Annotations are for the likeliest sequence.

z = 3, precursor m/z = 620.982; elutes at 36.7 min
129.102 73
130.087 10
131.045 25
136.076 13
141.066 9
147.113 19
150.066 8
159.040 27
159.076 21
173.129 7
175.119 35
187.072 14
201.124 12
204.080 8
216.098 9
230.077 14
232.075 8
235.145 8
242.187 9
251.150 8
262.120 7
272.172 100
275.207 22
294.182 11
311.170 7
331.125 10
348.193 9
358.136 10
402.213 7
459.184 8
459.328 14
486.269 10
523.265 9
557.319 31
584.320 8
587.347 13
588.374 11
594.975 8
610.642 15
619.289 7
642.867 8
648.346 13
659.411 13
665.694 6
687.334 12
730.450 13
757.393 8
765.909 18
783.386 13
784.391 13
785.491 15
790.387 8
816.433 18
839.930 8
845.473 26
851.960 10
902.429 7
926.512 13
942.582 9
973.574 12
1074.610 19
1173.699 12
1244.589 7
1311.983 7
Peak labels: 129.102 (y(1)-H2O), 130.087 (y(1)-NH3), 131.045 (a(1)), 147.113 (y(1)), 159.040 (b(1)), 230.077 (b(2)), 275.207 (y(2)), 331.125 (b(3)), 358.136 (internal NDQ), 459.184 (internal TNDQ), 459.328 (y(4)), 587.347 (y(11)++), 588.374 (y(5)), 642.867 (y(12)-NH3++), 659.411 (y(6)), 730.450 (y(7)), 757.393 (y(14)-NH3++), 765.909 (y(14)++), 816.433 (y(15)++), 845.473 (y(8)), 851.960 (y(16)++), 973.574 (y(9)), 1074.610 (y(10)), 1173.699 (y(11))
Best hit: [Carbamyl]-DATNDQVTKDAAEAIKK (99%)
Modified residues: carbamylation on the N-terminus
Chemical formula: C76H129N23O31
Theoretical neutral mass: 1859.9225 Da
Backbone bonds with an ion: 13 of 16
Source protein: Isocitrate dehydrogenase [NADP] cytoplasmic (IDH1, O75874)
Location: 50-66
Neutral mass: 1859.924 Da
Order not shown by the fragments: N4-Q6, A14-I15

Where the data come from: Species of origin: Homo sapiens. Recorded for this sample: clinical group: histologically normal; time: fetal; material: ovary; extract: basic reversed-phase peptide fractionation; method: basic reversed-phase fractionation, LTQ Orbitrap Elite; fraction: 23. Protease used: trypsin. Precursor fragmentation: HCD.